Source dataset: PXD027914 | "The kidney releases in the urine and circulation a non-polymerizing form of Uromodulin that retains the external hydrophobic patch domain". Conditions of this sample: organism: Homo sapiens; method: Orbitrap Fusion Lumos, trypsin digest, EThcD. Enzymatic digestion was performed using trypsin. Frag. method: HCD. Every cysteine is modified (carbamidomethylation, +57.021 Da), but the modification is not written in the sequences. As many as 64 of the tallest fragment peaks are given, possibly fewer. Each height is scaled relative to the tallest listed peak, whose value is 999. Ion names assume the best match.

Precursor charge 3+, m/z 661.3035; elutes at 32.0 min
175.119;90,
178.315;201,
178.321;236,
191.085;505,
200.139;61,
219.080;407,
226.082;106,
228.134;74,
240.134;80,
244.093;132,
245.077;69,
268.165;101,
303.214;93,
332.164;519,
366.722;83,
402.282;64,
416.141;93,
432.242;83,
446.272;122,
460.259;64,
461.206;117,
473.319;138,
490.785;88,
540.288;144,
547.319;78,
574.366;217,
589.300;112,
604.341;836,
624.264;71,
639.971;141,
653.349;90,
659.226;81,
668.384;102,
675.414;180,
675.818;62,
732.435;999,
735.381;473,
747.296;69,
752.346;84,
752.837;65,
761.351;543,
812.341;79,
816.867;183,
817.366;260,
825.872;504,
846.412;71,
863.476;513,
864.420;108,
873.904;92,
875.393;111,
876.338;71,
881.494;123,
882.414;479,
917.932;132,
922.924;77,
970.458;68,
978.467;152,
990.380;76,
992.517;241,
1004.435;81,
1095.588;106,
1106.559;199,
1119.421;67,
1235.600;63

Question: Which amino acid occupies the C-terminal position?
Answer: R (arginine).

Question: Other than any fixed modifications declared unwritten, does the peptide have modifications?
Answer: Yes, specifically oxidation on M1.

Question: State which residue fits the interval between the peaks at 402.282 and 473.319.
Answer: The spacing of 71.037 matches alanine (A), whose residue mass is 71.037.

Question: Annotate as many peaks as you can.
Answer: y1+ +R (175.12) | y2+ +K (303.21) | y3+ +V (402.28) | y4+ +A (473.32) | y5+ +T (574.37) | y6+ +T (675.41) | y7+ +G (732.44) | y7++ (366.72) | y8+ +M (863.48) | y8++ (432.24) | y9+ +E (992.52) | y10+ +N (1106.56) | y11+ +E (1235.60) | y12++ +D (675.82) | y14++ +GN (761.35) | y15++ +E (825.87) | y16++ +L (882.41) | y17++ +A (917.93) | b2+ +M(+15.99)A (219.08) | b3+ +L (332.16) | b4+ +E (461.21) | b7+ +GND (747.30) | b8+ +E (876.34) | b9+ +N (990.38) | b10+ +E (1119.42) | y14-H2O++ (752.35) | y14-NH3++ (752.84) | y15-H2O++ (816.87) | y15-NH3++ (817.37) | y16-NH3++ (873.90) | b3-CH4SO+ (268.17) | b8-CH4SO+ (812.34) | a2+ (191.09) | prec-CH4SO+++ (639.97) | EN-H2O internal (226.08) | EN internal (244.09) | DE internal (245.08) | EGND internal (416.14)

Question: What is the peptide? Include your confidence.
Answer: M(+15.99)ALEGNDENEMGTTAVKR (90%) / M(+15.99)ALEGNDENEMGTTAVRK (10%)
The evidence is split between these peptides.

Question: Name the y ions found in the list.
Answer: y1, y2, y3, y4, y5, y6, y7, y8, y9, y10, y11, y12, y14, y15, y16 and y17.